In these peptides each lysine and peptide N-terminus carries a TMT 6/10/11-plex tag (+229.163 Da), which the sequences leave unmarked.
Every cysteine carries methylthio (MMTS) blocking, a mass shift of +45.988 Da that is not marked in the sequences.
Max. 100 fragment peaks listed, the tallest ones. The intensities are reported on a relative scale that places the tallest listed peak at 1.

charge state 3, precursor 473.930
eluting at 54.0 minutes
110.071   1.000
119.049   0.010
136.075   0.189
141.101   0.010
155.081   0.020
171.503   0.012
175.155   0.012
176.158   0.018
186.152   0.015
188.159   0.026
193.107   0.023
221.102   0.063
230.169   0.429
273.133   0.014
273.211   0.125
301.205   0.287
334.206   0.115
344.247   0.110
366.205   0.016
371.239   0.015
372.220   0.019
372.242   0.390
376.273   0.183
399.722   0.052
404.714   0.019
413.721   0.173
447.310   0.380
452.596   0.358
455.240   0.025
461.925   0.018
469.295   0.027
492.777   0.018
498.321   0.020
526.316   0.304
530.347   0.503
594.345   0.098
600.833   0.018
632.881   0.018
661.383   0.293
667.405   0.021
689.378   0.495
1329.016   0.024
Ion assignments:
110.071  Imm-H
530.347  y_3-CH4SO
689.378  b_5
230.169  whole tag
372.242  b_2
447.310  y_2
452.596  p-CH4SO³⁺
526.316  b_4
661.383  a_5
301.205  b_1
136.075  Imm-Y
376.273  y_1
413.721  b_6²⁺
273.211  a_1
334.206  y_4-CH4SO²⁺
344.247  a_2
594.345  y_3
469.295  b_3
667.405  y_4-CH4SO
498.321  a_4
155.081  int. PG
404.714  b_6-H2O²⁺
366.205  y_4²⁺
Proposed sequence: AAPGYHM[Oxidation]AK (confidence 0.99)
Modifications: oxidation on M7
Elemental formula: C58[13C]8H104N14[15N]2O16S
Theoretical neutral mass: 1418.7746 Da
Share of listed intensity explained: 93%
Bond coverage: 8 of 8
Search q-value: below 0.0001
Measured neutral mass: 1418.768 Da
Order not fixed by the main ion series: none

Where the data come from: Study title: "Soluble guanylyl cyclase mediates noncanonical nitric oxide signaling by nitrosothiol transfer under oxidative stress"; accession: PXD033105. Species in the dataset: Mus musculus and Rattus norvegicus. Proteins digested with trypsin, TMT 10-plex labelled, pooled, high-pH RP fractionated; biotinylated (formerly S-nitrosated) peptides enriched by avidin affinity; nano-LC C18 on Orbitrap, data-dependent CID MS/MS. Enzyme used for proteolysis: trypsin. Instrument: Q Exactive HF.